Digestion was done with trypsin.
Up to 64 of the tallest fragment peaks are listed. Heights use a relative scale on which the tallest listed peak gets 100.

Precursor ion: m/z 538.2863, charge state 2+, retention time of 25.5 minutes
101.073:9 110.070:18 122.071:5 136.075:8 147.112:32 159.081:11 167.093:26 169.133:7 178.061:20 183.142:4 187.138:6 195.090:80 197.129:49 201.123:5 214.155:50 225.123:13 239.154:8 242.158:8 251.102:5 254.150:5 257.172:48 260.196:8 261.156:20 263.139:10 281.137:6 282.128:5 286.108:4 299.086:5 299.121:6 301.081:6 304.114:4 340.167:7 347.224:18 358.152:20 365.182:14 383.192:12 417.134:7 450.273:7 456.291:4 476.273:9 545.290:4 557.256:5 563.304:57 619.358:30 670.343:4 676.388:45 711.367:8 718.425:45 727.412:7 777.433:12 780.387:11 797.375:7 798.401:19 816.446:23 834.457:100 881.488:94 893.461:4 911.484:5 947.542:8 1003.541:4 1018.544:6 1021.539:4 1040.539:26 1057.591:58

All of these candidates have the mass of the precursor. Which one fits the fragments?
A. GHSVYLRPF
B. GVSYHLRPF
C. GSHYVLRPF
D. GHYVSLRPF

Answer: D

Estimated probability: 99%
Marked peaks: 263.139 -> y2, 619.358 -> y5, 718.425 -> y6, 881.488 -> y7, 1018.544 -> y8, 195.090 -> b2, 358.152 -> b3, 893.461 -> b8-NH3, 167.093 -> a2, 456.291 -> VSLR internal, 110.070 -> H immonium, 136.075 -> Y immonium